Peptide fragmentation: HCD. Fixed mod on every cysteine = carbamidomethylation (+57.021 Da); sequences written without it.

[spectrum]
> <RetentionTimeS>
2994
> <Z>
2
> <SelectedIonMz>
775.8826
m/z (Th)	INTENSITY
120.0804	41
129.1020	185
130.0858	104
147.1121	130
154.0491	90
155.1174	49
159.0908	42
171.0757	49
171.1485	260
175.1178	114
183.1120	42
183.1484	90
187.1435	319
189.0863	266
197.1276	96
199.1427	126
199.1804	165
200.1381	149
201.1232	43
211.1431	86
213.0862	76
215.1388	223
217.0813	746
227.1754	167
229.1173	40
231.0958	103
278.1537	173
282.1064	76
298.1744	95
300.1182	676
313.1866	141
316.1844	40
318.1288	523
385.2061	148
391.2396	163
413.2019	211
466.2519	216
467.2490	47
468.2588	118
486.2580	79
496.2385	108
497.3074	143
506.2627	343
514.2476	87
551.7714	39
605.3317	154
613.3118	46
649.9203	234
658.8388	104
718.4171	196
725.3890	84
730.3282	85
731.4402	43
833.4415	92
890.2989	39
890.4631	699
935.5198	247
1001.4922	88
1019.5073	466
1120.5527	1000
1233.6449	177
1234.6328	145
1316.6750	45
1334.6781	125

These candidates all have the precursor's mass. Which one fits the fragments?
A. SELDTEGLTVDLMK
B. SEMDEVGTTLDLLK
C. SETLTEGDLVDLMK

Final answer: C, SETLTEGDLVDLMK. b and y ions that find a matching peak: 7 for A, 3 for B and 14 for C.

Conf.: 99%
Peak assignments: y10 at 1120.5527, b2 at 217.0813, y8 at 890.4631, b3-18 at 300.1182, b3 at 318.1288, y9 at 1019.5073, y4 at 506.2627, internal TL-28 at 187.1435, a2 at 189.0863, internal TL at 215.1388, b4-18 at 413.2019, y6 at 718.4171, y1-18 at 129.1020, y11 at 1233.6449, y2 at 278.1537, y3 at 391.2396, y5 at 605.3317, internal GDLV at 385.2061, y1 at 147.1121, y12 at 1334.6781, y1-17 at 130.0858, y12-18^2+ at 658.8388, internal ET at 231.0958, internal TL-18 at 197.1276, internal TLT-18 at 298.1744, y7 at 833.4415, y9-18 at 1001.4922, b5-18 at 514.2476, internal ET-18 at 213.0862, y12-18 at 1316.6750, internal DL-28 at 201.1232, internal TLT at 316.1844, internal DL at 229.1173, y10-18^2+ at 551.7714